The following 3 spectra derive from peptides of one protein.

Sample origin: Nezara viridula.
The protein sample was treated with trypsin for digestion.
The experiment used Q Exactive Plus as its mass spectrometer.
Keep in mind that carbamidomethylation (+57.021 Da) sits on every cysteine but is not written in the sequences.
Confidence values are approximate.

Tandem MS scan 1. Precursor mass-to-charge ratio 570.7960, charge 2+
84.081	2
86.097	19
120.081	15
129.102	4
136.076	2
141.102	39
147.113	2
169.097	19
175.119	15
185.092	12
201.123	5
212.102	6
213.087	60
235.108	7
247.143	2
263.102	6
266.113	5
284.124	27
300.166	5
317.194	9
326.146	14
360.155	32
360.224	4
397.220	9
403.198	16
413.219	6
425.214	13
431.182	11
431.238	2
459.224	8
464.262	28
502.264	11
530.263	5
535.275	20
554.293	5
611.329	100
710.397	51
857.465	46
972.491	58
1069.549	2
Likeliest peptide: APDFVFFAAR
Probability correct: 99%
Labelled peaks: y1 +R (175.119), y3 +AA (317.194), y4 +F (464.262), y5 +F (611.329), y6 +V (710.397), y7 +F (857.465), y8 +D (972.491), y9 +P (1069.549), y9++ (535.275), b2 +AP (169.097), b3 +D (284.124), b5 +FV (530.263), y3-NH3 (300.166), b3-H2O (266.113), a2 (141.102), a5 (502.264), internal PD-CO (185.092), internal PD (213.087), internal DF-CO (235.108), internal FV (247.143), internal DF (263.102), internal PDF (360.155), internal PDFV (459.224), Imm-F (120.081)

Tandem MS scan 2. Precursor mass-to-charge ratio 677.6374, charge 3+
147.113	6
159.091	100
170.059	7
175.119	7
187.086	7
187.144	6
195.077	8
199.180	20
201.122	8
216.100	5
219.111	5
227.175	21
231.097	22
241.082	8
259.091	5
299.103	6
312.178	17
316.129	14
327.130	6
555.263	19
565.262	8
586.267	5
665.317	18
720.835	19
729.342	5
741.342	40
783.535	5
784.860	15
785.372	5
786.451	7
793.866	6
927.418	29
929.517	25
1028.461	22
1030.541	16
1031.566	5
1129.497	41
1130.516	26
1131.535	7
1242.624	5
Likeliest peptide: EEWEQSITTWWNEHR
Probability correct: 99%
Labelled peaks: y1 +R (175.119), y2 +H (312.178), y4 +NE (555.263), y5 +W (741.342), y6 +W (927.418), y7 +T (1028.461), y8 +T (1129.497), y8++ (565.262), y10++ +SI (665.317), y11++ +Q (729.342), y12++ +E (793.866), b2 +EE (259.091), y11-NH3++ (720.835), y12-H2O++ (784.860), y12-NH3++ (785.372), b2-H2O (241.082), a2 (231.097), internal SI (201.122), internal EW (316.129), Imm-W (159.091)

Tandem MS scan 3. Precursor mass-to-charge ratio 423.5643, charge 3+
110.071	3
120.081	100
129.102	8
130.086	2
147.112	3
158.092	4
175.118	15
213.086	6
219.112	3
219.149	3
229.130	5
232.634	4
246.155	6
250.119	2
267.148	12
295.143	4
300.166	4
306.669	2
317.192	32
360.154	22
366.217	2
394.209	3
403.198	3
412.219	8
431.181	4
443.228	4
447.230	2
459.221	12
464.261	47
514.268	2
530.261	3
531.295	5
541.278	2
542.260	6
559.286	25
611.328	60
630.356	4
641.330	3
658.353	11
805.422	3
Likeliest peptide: KAPDFVFFAAR
Probability correct: 99%
Labelled peaks: y1 +R (175.118), y2 +A (246.155), y3 +A (317.192), y4 +F (464.261), y4++ (232.634), y5 +F (611.328), b4 (412.219), b5 +F (559.286), b6 +V (658.353), b7 +F (805.422), y1-NH3 (158.092), y2-NH3 (229.130), y3-NH3 (300.166), y4-NH3 (447.230), b4-H2O (394.209), b5-H2O (541.278), b5-NH3 (542.260), b6-NH3 (641.330), a6 (630.356), internal PD (213.086), internal FA (219.112), internal FF-CO (267.148), internal FF (295.143), internal PDF (360.154), internal PDFV (459.221), Imm-F (120.081)

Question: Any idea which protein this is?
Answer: Moesin/ezrin/radixin homolog 1 (NEZAVI_LOCUS10805, A0A9P0HGV9).

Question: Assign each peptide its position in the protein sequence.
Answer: EEWEQSITTWWNEHR (168-182), KAPDFVFFAAR (265-275), APDFVFFAAR (266-275).

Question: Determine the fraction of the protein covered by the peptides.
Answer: The covered part amounts to 26 of 582 residues (4%).